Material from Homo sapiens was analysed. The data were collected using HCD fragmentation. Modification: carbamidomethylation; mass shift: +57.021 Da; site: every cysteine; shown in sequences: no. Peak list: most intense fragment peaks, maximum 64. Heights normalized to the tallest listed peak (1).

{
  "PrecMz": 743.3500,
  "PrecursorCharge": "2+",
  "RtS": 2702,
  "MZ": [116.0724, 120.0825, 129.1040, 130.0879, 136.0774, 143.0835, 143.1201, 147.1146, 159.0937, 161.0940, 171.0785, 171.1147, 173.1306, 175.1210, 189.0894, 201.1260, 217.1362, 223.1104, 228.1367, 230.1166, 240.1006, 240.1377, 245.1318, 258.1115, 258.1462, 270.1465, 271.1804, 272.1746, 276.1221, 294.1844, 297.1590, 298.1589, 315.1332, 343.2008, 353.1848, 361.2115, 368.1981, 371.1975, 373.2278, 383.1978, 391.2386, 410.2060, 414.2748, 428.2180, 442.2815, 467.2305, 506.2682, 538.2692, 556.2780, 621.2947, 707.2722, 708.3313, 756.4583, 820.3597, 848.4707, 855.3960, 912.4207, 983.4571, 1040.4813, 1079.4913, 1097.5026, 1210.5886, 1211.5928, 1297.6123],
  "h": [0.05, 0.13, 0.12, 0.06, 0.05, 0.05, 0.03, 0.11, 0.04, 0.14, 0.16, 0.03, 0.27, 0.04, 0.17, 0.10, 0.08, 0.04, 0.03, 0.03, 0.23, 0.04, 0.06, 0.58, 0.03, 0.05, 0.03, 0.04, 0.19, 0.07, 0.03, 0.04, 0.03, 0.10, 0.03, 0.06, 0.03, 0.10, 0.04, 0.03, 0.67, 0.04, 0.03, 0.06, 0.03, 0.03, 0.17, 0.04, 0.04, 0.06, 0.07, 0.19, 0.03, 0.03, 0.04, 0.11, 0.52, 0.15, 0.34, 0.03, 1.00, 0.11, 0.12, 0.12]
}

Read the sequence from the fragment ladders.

The uncharged mass of the precursor at m/z 743.3500 (2+) is 1484.685 Da.

Beginning at water plus a proton (19.018), read the y ions from the C-terminus:
y1 147.1146: +128.0968 = K
y2 294.1844: +147.0698 = F
y3 391.2386: +97.0542 = P
y4 506.2682: +115.0296 = D
y5 621.2947: +115.0265 = D
y6 708.3313: +87.0366 = S
y7 855.3960: +147.0647 = F
y8 912.4207: +57.0247 = G
y9 983.4571: +71.0364 = A
y10 1040.4813: +57.0242 = G
y11 1097.5026: +57.0213 = G
y12 1210.5886: +113.0860 = L/I
y13 1297.6123: +87.0237 = S
From the last y ion to the intact peptide (MH+): 188.08 = a gap consistent with G + M, or S + T

Reading from the N-terminal end, the b series starts at a proton (1.007):
b2 189.0894: +188.0821 = a gap consistent with S + T
b3 276.1221: +87.0327 = S

These singly charged ions give only part of the sequence: <gap 188.0821>SLGGAGFSDDPFK. L = Leu or Ile.

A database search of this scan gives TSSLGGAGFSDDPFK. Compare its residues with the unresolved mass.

TS accounts for the 188.0821 gap (calc. 188.080).
Its calculated mass is 1484.678 Da, and the precursor gives 1484.685.

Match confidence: confident, 99%
Ion assignments:
147.11,y(1)
294.18,y(2)
391.24,y(3)
506.27,y(4)
621.29,y(5)
708.33,y(6)
855.40,y(7)
912.42,y(8)
983.46,y(9)
1040.48,y(10)
1097.50,y(11)
1210.59,y(12)
1297.61,y(13)
189.09,b(2)
276.12,b(3)
129.10,y(1)-H2O
130.09,y(1)-NH3
373.23,y(3)-H2O
1079.49,y(11)-H2O
171.08,b(2)-H2O
258.11,b(3)-H2O
371.20,b(4)-H2O
428.22,b(5)-H2O
556.28,b(7)-H2O
161.09,a(2)
143.12,internal LG-CO
171.11,internal LG
173.13,internal SL-CO
201.13,internal SL
217.14,internal PF-CO
228.14,internal LGG
240.14,internal SLG-H2O
245.13,internal PF
258.15,internal SLG
120.08,Imm-F
1211.59,y(12) M+1